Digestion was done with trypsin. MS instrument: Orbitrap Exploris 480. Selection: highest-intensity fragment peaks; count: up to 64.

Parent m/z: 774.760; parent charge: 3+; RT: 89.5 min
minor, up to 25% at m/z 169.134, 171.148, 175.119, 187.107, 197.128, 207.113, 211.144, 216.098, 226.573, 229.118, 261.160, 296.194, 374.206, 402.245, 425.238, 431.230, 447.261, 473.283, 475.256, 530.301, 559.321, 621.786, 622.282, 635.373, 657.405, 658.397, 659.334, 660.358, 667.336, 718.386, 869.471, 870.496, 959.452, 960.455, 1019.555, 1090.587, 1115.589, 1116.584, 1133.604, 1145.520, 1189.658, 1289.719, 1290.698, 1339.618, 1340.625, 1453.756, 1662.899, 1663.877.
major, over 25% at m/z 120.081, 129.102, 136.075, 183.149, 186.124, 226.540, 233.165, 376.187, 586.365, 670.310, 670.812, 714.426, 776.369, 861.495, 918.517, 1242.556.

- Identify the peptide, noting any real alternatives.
  FLDVGKPIYGVNTGFGALANIR (99%)

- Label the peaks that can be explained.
  imm(F) at 120.081; imm(Y) at 136.075; y1 at 175.119; PI-CO internal at 183.149; GK internal at 186.124; PI internal at 211.144; NT internal at 216.098; LD internal at 229.118; a2 at 233.165; b2 at 261.160; PIY internal at 374.206; b3 at 376.187; y3 at 402.245; a4 at 447.261; y4 at 473.283; b4 at 475.256; y5 at 586.365; y6 at 657.405; y7 at 714.426; y8 at 861.495; y9 at 918.517; y10 at 1019.555; b10 at 1090.587; y11-H2O at 1115.589; y11-NH3 at 1116.584; y11 at 1133.604; b11 at 1189.658; y16 at 1662.899
Probably co-isolated: YAPVVEPILPPGEYEEYSLR (3+), giving b4 at 431.230; b5 at 530.301; b8 at 869.471; y7 at 959.452; y10 at 1242.556; y11 at 1339.618